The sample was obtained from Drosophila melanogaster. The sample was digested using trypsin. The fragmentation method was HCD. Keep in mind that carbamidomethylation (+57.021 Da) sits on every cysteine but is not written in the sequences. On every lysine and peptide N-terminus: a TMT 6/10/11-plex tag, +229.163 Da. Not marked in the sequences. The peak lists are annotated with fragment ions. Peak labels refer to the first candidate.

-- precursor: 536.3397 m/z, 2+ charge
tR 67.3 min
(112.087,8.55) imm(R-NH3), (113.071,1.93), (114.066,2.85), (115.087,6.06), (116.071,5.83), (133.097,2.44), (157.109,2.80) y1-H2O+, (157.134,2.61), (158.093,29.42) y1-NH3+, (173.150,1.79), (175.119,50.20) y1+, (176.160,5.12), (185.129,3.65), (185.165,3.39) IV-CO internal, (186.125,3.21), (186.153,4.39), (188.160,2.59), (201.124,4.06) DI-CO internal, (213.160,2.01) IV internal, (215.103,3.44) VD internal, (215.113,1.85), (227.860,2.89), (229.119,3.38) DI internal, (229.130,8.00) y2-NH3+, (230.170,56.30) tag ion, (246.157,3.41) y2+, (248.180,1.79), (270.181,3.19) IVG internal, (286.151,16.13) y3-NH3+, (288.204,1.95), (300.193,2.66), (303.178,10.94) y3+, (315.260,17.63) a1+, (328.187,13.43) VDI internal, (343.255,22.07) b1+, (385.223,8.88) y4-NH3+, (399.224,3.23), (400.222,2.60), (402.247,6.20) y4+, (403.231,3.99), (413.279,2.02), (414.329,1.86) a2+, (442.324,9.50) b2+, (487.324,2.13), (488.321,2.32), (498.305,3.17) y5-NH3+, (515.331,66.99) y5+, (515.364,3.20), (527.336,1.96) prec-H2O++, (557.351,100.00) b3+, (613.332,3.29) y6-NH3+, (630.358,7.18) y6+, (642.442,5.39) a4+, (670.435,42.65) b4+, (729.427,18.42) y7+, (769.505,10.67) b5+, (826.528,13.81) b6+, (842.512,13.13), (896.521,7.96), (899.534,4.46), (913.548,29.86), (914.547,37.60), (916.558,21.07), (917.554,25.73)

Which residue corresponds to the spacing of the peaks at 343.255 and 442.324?
The residue mass of valine (V) is 99.068, which matches the gap of 99.069.

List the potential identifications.
1. LVDIVGAR (firm)

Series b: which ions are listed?
b1, b2, b3, b4, b5 and b6.

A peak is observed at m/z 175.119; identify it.
m/z 175.119 is labelled y1+, which refers to the last residue (R), charge 1+.

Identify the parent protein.
Large ribosomal subunit protein mL37 (CG6547-RA, B3DNM7), residues 59 to 66; number of other genes with the same peptide: 1.